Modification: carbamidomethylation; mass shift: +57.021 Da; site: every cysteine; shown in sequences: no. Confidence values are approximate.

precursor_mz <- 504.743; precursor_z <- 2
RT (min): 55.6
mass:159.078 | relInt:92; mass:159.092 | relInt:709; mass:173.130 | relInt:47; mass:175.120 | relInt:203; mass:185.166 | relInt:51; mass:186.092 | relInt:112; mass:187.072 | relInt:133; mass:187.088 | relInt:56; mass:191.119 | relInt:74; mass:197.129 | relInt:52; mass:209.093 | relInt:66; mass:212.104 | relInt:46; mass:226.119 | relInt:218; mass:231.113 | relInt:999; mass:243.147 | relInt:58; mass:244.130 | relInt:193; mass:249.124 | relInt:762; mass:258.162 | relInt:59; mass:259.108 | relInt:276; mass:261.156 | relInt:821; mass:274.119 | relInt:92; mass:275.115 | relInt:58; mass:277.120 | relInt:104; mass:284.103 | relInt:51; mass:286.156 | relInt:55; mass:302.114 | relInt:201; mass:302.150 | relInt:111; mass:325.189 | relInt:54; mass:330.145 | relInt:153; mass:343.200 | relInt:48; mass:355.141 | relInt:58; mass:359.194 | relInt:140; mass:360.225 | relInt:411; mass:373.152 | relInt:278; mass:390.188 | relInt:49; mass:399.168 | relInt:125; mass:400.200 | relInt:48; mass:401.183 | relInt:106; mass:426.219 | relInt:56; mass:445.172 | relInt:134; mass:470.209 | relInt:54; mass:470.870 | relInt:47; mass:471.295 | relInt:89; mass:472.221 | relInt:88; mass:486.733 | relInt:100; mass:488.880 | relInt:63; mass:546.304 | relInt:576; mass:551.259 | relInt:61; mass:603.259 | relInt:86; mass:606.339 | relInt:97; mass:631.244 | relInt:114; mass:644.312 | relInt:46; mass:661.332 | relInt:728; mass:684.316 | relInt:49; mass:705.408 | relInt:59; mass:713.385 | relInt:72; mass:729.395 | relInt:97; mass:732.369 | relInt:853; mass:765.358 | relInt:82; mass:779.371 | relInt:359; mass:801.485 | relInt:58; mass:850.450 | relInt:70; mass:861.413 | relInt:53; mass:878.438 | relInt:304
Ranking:
1. EFADWVNK (near certain)
Modified residues: none
Formula: C47H65N11O14
Theoretical neutral mass: 1007.4712 Da
Share of listed intensity explained: 60%
Bonds covered: 5 of 7
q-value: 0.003
Source protein: Uncharacterized protein (CHLRE_16g685400v5, A8ISA5)
Species: Chlamydomonas reinhardtii
Fragment matches:
159.078 internal AD-CO
159.092 Imm-W
187.072 internal AD
243.147 y2-H2O
244.130 y2-NH3
249.124 a2
258.162 internal WV-CO
259.108 b2-H2O
261.156 y2
274.119 internal DW-CO
277.120 b2
286.156 internal WV
302.114 internal DW
330.145 b3-H2O
343.200 y3-NH3
360.225 y3
373.152 internal ADW
400.200 internal WVN
401.183 internal DWV
445.172 b4-H2O
472.221 internal ADWV
546.304 y4
661.332 y5
732.369 y6

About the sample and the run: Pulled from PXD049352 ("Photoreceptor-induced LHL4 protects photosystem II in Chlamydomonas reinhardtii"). Organism(s): Chlamydomonas reinhardtii. The digesting enzyme was trypsin. Instrument used: Orbitrap Exploris 480.